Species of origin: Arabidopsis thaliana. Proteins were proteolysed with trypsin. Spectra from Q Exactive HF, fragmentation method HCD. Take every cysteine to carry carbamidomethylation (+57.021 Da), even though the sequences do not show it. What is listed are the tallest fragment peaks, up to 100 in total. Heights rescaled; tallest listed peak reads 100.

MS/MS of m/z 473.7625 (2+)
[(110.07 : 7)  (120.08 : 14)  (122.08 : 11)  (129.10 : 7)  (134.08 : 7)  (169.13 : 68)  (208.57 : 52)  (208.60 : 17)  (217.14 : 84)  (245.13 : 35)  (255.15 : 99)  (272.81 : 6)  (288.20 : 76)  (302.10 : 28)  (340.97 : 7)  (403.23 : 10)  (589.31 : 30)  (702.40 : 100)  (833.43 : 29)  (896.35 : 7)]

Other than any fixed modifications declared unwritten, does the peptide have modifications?
None.

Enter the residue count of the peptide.
The peptide is 7 residues long.

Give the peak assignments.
[(288.20, "y2 +LR"), (403.23, "y3 +D"), (589.31, "y4 +W"), (702.40, "y5 +L"), (833.43, "y6 +M"), (245.13, "b2 +IM"), (217.14, "a2")]

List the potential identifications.
1. IMLWDLR (very high, 99%)

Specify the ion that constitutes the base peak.
At m/z 702.40: y5, corresponding to the last 5 residues (LWDLR), charge 1+.